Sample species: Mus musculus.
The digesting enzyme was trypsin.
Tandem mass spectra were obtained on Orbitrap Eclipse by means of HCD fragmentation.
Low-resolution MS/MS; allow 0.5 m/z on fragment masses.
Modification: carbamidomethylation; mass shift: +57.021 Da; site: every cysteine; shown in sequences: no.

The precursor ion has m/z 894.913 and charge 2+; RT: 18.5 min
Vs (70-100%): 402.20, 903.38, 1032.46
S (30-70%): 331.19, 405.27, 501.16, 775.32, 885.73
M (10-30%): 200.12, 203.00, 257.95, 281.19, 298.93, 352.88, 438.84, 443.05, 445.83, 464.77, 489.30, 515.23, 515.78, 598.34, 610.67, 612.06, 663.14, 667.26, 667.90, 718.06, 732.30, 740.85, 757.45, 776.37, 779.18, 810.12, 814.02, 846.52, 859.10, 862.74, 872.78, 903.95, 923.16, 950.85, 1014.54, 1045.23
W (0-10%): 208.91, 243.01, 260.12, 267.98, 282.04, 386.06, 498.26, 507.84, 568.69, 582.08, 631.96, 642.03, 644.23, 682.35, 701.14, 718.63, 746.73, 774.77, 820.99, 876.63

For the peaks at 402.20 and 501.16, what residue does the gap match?
Gap 98.96: valine (V), residue mass 99.07.

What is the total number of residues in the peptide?
17 amino acid residues.

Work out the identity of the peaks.
405.27 (y3 +EEK), 775.32 (y7), 846.52 (y8 +A), 903.38 (y9 +G), 1032.46 (y10 +E), 203.00 (b2 +AM), 331.19 (b3 +Q), 402.20 (b4 +A), 501.16 (b5 +V), 757.45 (b7 +QQ), 1014.54 (b10 +EGA), 515.23 (y4-H2O), 885.73 (prec-H2O^2), 776.37 (y7 iso1)

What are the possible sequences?
AMQAVQQEGAGGQQEEK
Est. probability: 99%

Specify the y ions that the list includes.
y3, y7, y8, y9 and y10.

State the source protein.
Mitotic checkpoint serine/threonine-protein kinase BUB1 beta (Bub1b, Q9Z1S0), residues 448 to 464.

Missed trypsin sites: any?
It has none.

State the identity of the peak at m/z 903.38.
m/z 903.38 = y9; the last 9 residues (GAGGQQEEK), charge 1+.